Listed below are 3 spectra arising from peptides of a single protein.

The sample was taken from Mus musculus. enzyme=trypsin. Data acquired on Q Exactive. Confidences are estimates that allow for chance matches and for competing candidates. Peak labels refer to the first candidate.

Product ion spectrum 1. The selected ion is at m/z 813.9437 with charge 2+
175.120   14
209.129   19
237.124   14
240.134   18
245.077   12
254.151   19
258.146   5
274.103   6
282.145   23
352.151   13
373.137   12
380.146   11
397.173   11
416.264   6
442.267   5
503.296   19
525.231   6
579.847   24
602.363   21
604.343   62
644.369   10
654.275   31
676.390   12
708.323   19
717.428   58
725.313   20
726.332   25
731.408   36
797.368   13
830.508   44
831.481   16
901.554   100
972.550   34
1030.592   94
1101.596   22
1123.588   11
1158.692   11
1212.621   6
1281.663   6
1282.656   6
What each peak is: 175.120 is y1, 240.134 is int. EK-H2O, 245.077 is int. DE, 258.146 is int. EK, 442.267 is int. KEAL, 579.847 is y10++, 604.343 is y5, 644.369 is y11++, 708.323 is b6-H2O, 717.428 is y6, 726.332 is b6, 797.368 is b7, 830.508 is y7, 901.554 is y8, 1030.592 is y9, 1158.692 is y10
Peptide: [-17.0265]-QLDEKEALISQLTR (confidence 90%)

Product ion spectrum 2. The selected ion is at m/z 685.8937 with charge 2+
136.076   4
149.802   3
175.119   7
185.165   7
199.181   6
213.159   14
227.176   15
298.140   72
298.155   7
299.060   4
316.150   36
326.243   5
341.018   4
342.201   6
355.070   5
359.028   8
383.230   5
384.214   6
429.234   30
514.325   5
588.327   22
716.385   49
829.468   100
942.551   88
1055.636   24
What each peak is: 175.119 is y1, 199.181 is int. LL-CO, 227.176 is int. LL, 298.140 is b3-H2O, 316.150 is b3, 429.234 is b4, 588.327 is y4, 716.385 is y5, 829.468 is y6, 942.551 is y7, 1055.636 is y8
Peptide: DSLLIIQWNIR (confidence 99%)

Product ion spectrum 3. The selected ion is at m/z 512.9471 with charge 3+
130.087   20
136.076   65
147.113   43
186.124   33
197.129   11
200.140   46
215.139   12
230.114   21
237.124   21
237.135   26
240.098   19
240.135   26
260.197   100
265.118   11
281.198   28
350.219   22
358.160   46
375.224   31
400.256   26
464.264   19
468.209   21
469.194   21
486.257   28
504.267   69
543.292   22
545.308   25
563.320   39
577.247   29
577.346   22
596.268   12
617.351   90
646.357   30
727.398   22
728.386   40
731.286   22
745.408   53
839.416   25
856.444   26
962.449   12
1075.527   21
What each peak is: 130.087 is y1-NH3, 136.076 is Y immonium, 147.113 is y1, 186.124 is b2, 197.129 is int. LT-H2O, 215.139 is int. LT, 230.114 is int. TQ, 237.124 is int. TY-CO, 260.197 is y2, 265.118 is int. TY, 281.198 is b3-H2O, 358.160 is int. LED, 375.224 is y3, 400.256 is b4, 486.257 is y4-H2O, 504.267 is y4, 545.308 is b5-H2O, 563.320 is b5, 617.351 is y5, 646.357 is b6-H2O, 727.398 is y6-H2O, 728.386 is y6-NH3, 745.408 is y6, 856.444 is y7-NH3
Peptide: GKLTYTQQLEDLK (confidence 99%)

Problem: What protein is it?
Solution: Myosin-7 (Myh7, Q91Z83).